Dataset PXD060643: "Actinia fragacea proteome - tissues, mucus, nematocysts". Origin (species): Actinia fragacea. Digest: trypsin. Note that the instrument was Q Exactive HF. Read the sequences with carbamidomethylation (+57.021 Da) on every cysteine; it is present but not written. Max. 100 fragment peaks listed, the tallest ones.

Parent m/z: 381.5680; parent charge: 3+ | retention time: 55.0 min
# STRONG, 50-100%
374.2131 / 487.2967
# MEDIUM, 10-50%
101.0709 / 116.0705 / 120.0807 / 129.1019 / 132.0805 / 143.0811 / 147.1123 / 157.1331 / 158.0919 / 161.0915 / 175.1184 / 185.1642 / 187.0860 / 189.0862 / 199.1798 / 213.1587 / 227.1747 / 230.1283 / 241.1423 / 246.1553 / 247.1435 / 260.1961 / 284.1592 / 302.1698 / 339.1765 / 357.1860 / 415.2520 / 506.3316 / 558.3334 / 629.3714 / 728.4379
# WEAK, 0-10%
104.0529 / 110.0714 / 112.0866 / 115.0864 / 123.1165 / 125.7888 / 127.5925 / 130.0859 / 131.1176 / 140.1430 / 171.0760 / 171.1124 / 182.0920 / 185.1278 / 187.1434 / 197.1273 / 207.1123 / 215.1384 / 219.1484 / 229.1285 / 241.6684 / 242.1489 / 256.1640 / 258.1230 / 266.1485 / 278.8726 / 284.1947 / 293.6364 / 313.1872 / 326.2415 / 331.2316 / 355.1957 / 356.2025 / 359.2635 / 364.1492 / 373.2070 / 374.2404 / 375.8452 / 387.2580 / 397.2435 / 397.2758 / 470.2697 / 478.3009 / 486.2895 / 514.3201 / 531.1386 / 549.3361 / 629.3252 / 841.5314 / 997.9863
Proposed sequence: STLLVAALQAR, 99%
PTMs: none; Molecular formula: C50H91N15O15; Monoisotopic mass: 1141.6819 Da; Mass error: +0.2 ppm; Explained intensity: 68%; Cleavages seen: 9 of 10; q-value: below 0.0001; Protein match: Dolichyl-diphosphooligosaccharide--protein glycosyltransferase 48 kDa subunit (LOC116293889, A0A6P8HLG9)
Annotation:
- 101.0709: Q immonium
- 112.0866: R-NH3 immonium
- 115.0864: int(AA-CO)
- 143.0811: int(AA)
- 157.1331: int(AL-CO)
- 158.0919: y(1)-NH3
- 161.0915: a(2)
- 171.0760: b(2)-H2O
- 171.1124: int(VA)
- 175.1184: y(1)
- 185.1278: int(AL)
- 185.1642: int(LV-CO)
- 187.1434: int(TL-CO)
- 189.0862: b(2)
- 197.1273: int(TL-H2O)
- 199.1798: int(LL-CO)
- 213.1587: int(LV)
- 215.1384: int(TL)
- 227.1747: int(LL)
- 229.1285: y(2)-NH3
- 242.1489: int(LQ)
- 246.1553: y(2)
- 256.1640: int(AAL)
- 284.1592: b(3)-H2O
- 284.1947: int(LVA)
- 302.1698: b(3)
- 313.1872: int(ALQ)
- 326.2415: int(LLV)
- 356.2025: y(3)-H2O
- 357.1860: y(3)-NH3
- 374.2131: y(3)
- 387.2580: a(4)
- 397.2435: b(4)-H2O
- 415.2520: b(4)
- 470.2697: y(4)-NH3
- 487.2967: y(4)
- 514.3201: b(5)
- 558.3334: y(5)
- 629.3714: y(6)
- 728.4379: y(7)